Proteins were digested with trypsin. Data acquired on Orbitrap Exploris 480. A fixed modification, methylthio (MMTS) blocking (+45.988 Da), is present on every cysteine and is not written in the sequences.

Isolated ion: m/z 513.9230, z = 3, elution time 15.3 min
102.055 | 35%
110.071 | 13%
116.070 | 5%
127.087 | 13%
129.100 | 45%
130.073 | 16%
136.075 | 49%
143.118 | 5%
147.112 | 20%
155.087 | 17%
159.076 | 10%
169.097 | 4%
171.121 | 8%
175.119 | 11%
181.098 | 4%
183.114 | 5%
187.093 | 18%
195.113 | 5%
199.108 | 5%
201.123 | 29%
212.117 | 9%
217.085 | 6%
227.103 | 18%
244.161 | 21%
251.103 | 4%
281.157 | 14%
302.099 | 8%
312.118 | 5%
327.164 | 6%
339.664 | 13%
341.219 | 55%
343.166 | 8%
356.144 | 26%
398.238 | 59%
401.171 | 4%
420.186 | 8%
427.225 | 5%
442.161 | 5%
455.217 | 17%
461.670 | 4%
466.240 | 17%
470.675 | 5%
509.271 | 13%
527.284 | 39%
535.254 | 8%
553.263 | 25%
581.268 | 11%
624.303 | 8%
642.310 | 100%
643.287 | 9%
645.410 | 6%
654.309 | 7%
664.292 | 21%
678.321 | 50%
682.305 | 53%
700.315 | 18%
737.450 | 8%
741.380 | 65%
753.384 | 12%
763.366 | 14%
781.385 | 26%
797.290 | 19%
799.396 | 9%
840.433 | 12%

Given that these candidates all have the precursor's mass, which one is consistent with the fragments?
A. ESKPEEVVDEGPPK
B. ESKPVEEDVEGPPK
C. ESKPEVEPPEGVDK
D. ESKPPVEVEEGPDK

Option A. Matched b and y ion counts: 11 for A, 8 for B, 4 for C and 2 for D.

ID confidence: confident
Fragment matches: 147.112 y1 | 244.161 y2 | 341.219 y3 | 398.238 y4 | 527.284 y5 | 642.310 y6 | 741.380 y7 | 840.433 y8 | 217.085 b2 | 700.315 b6 | 799.396 b7 | 509.271 y5-H2O | 624.303 y6-H2O | 327.164 b3-H2O | 553.263 b5-H2O | 682.305 b6-H2O | 781.385 b7-H2O | 102.055 a1 | 195.113 int(PP) | 199.108 int(PE-CO) | 227.103 int(PE) | 302.099 int(DEG) | 356.144 int(PEE) | 455.217 int(PEEV)